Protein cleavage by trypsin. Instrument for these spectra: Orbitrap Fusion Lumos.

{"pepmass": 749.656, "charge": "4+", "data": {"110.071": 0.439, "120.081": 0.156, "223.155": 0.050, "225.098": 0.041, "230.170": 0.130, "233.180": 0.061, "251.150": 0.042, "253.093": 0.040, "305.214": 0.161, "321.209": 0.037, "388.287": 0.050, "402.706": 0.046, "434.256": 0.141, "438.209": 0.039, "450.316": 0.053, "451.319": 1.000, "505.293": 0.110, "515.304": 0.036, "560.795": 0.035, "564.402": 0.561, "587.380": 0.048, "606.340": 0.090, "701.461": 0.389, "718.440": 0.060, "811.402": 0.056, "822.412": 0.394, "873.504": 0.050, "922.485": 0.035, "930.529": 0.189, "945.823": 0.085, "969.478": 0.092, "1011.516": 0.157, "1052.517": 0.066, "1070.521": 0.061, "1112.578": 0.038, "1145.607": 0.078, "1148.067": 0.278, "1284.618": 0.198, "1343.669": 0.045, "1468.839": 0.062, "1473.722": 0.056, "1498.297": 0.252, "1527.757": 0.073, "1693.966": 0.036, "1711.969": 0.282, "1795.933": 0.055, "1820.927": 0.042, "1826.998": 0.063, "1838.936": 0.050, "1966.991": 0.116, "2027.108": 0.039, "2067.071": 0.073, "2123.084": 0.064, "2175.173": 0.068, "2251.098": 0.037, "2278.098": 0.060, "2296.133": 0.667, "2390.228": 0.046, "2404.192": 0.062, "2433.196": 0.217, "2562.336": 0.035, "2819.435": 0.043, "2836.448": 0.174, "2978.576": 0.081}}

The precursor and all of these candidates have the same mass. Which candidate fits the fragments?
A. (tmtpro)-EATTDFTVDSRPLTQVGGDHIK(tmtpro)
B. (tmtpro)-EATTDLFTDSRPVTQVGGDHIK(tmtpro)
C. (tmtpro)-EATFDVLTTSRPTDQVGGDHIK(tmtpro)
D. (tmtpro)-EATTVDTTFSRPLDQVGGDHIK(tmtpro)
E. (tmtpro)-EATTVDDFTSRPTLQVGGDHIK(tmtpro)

A = (tmtpro)-EATTDFTVDSRPLTQVGGDHIK(tmtpro). b and y ions with a match: 25 for A, 17 for B, 16 for C, 16 for D and 20 for E.

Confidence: 0.99
Explained peaks: 110.071 -> immonium H, 120.081 -> immonium F, 223.155 -> int(HI-CO), 225.098 -> int(DH-CO), 251.150 -> int(HI), 253.093 -> int(DH), 305.214 -> intact tag, 434.256 -> b1, 451.319 -> y1, 505.293 -> b2, 515.304 -> y7++, 564.402 -> y2, 606.340 -> b3, 701.461 -> y3, 811.402 -> b20+++, 822.412 -> b5, 873.504 -> y5, 930.529 -> y6, 969.478 -> b6, 1052.517 -> b7-H2O, 1070.521 -> b7, 1148.067 -> b19++, 1284.618 -> b9, 1468.839 -> y11, 1498.297 -> p++, 1527.757 -> b11, 1693.966 -> y13-H2O, 1711.969 -> y13, 1820.927 -> b14-H2O, 1826.998 -> y14, 1838.936 -> b14, 1966.991 -> b15, 2027.108 -> y16, 2123.084 -> b17, 2278.098 -> b19-NH3, 2390.228 -> y19, 2562.336 -> y21